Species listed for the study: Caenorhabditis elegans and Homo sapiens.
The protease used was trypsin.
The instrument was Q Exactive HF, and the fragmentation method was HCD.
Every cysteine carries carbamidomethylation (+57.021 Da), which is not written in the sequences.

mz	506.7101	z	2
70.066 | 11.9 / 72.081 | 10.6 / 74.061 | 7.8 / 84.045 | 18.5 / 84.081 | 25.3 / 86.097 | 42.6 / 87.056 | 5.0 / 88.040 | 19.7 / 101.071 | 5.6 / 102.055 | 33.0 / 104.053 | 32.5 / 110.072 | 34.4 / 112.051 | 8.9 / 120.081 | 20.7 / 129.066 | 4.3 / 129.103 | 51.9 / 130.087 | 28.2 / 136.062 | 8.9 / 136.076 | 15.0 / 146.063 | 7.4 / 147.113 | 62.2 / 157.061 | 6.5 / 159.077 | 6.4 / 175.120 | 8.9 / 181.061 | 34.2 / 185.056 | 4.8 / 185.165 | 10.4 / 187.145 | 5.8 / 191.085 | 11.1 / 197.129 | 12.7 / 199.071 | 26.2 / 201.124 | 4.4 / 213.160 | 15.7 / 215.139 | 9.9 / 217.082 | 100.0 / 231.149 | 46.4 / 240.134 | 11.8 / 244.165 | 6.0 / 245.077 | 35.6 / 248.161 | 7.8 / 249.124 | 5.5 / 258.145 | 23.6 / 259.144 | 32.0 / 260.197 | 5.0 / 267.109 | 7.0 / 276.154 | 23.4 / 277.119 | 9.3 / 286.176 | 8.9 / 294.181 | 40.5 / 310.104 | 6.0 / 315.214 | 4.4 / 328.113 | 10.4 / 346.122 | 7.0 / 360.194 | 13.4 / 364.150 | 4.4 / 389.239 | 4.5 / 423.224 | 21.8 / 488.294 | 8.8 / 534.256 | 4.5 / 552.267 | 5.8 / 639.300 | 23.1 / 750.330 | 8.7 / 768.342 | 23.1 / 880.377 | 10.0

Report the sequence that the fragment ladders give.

The neutral mass of the precursor (m/z 506.7101, 2+) is 1011.406 Da.

Start at 19.018 (water plus a proton) and follow the y series from the C-terminus:
y1 147.113: +128.095 = K
y2 276.154: +129.041 = E
y3 423.224: +147.070 = F
y4 552.267: +129.043 = E
y5 639.300: +87.033 = S
y6 768.342: +129.042 = E
Gap from the last y ion to MH+: 244.07 = a gap, perhaps D + E, or M(+15.99) + P

These steps get as far as [gap 244.07]ESEFEK, leaving the gaps open.

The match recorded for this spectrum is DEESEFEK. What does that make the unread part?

Gap 244.07 -> DE (244.070)
Calculated mass 1011.403 Da; observed 1011.406 Da.

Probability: 99%
Identified fragments: 84.045 E-H2O immonium, 84.081 K-NH3 immonium, 88.040 a1, 102.055 E immonium, 120.081 F immonium, 129.103 y1-H2O, 130.087 y1-NH3, 147.113 y1, 217.082 a2, 245.077 b2, 258.145 y2-H2O, 276.154 y2, 346.122 a3, 364.150 internal SEF, 423.224 y3, 534.256 y4-H2O, 552.267 y4, 639.300 y5, 750.330 y6-H2O, 768.342 y6